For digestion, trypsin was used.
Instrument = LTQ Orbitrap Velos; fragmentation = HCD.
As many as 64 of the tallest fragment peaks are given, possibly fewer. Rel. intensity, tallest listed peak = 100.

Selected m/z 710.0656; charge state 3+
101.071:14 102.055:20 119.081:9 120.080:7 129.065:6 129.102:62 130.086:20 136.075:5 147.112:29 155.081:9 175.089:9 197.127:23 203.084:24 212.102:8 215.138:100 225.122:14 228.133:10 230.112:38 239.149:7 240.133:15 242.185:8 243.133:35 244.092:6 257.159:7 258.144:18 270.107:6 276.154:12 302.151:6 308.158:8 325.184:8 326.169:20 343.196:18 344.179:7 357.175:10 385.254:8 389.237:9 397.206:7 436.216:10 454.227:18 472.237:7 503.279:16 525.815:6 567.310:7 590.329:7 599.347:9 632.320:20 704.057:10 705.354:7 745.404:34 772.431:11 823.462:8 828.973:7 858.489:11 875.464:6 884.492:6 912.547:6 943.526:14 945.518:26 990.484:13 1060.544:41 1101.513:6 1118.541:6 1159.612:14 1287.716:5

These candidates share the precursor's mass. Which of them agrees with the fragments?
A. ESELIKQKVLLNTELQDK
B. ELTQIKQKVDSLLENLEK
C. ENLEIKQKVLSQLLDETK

Choose B, ELTQIKQKVDSLLENLEK.

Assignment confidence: 99%
Explained peaks:
m/z 215.138: a2
m/z 129.102: y1-18
m/z 1060.544: y9
m/z 230.112: int(TQ)
m/z 243.133: b2
m/z 745.404: y6
m/z 147.112: y1
m/z 945.518: y8
m/z 102.055: a1
m/z 130.086: y1-17
m/z 632.320: y5
m/z 326.169: b3-18
m/z 258.144: y2-18
m/z 454.227: b4-18
m/z 343.196: int(LTQ)
m/z 503.279: y4
m/z 101.071: immonium Q
m/z 943.526: y16^2
m/z 1159.612: y10
m/z 225.122: b2-18
m/z 276.154: y2
m/z 858.489: y7
m/z 772.431: y13^2
m/z 704.057: precursor-18^3
m/z 357.175: int(LEN)
m/z 228.133: int(NL)
m/z 389.237: y3
m/z 212.102: int(TQ-18)
m/z 325.184: int(LTQ-18)
m/z 242.185: int(IK)
m/z 823.462: b7-18
m/z 385.254: int(KQK)
m/z 567.310: b5-18
m/z 257.159: int(KQ)
m/z 472.237: b4
m/z 828.973: y14^2
m/z 344.179: b3
m/z 244.092: int(EN)
m/z 884.492: y15-17^2
m/z 525.815: b9-18^2
m/z 1287.716: y11
Looks chimeric with: MAVQDAVDALMQK, charge 2, m/z 710.35; its peaks: b2 203.084, b3 302.151, y5 590.329, y6 705.354, y8 875.464, y9 990.484, y10 1118.541